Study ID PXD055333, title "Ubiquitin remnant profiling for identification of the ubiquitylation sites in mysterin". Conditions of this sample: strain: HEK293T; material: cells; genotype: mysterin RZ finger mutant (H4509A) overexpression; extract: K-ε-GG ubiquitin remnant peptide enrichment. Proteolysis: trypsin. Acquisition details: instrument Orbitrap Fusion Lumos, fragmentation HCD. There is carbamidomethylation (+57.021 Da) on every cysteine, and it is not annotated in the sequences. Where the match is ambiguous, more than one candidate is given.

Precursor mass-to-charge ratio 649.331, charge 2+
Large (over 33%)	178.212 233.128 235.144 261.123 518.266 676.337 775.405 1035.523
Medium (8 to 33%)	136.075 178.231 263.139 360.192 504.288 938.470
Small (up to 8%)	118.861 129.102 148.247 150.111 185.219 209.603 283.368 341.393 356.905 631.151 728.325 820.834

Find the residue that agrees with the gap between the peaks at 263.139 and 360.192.
The difference is 97.053, which corresponds to proline (P), residue mass 97.053.

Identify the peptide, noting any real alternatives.
YVPYVGDSK(gg)R
Confidence: 99%

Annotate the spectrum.
504.29: y3 | 676.34: y5 | 775.41: y6 | 938.47: y7 | 1035.52: y8 | 518.27: y8^2+ | 263.14: b2 | 360.19: b3 | 235.14: a2 | 233.13: internal-PY-28 | 261.12: internal-PY | 136.08: Imm-Y

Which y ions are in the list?
y3, y5, y6, y7 and y8.

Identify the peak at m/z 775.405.
What appears at m/z 775.405 is y6, namely the last 6 residues (VGDSKR), charge 1+.

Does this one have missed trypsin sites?
Zero missed sites.